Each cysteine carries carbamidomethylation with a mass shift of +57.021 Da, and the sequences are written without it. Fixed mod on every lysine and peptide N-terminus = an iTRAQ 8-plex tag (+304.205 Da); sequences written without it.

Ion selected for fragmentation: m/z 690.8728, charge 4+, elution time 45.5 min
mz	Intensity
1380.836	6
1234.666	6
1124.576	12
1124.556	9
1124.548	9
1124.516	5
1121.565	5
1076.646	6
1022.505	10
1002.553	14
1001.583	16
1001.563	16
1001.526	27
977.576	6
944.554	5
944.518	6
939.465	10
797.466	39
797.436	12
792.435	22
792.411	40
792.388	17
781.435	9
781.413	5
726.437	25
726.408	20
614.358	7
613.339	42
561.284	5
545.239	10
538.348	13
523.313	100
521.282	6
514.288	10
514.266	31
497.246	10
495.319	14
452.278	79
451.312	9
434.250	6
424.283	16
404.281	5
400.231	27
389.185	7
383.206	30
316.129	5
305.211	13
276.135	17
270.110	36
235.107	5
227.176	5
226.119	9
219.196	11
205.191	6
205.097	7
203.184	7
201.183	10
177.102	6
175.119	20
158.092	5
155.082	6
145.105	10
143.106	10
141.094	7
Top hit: ESTSQGQVLLIFSDGLGGESK
Posterior probability: 0.90
Competing matches: none in contention
Modified residues: only the fixed ones
Formula: C106[13C]14H198N30[15N]2O41
Calculated monoisotopic mass: 2759.4803 Da
Share of listed intensity explained: 8%
Backbone bonds with an ion: 8 of 20
Source protein: VWFA domain-containing protein (COL6A6, A0ABI7ZNB0)
Protein positions: 1293-1313
Organism: Felis catus
Measured neutral mass: 2759.462 Da
Residues whose order the peaks leave open: T3-Q7, L10-L16, G17-E19
Annotated peaks: 305.211 tag ion, 434.250 b1, 451.312 y1, 521.282 b2, 538.348 y2, 781.435 y5, 1022.505 b7, 1121.565 b8, 1234.666 b9

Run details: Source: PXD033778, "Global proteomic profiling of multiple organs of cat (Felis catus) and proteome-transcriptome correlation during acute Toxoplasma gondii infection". This sample is of Felis catus origin. Recorded for this sample: time: 7 days post-infection. Cleaved with trypsin. These spectra were measured on TripleTOF 5600.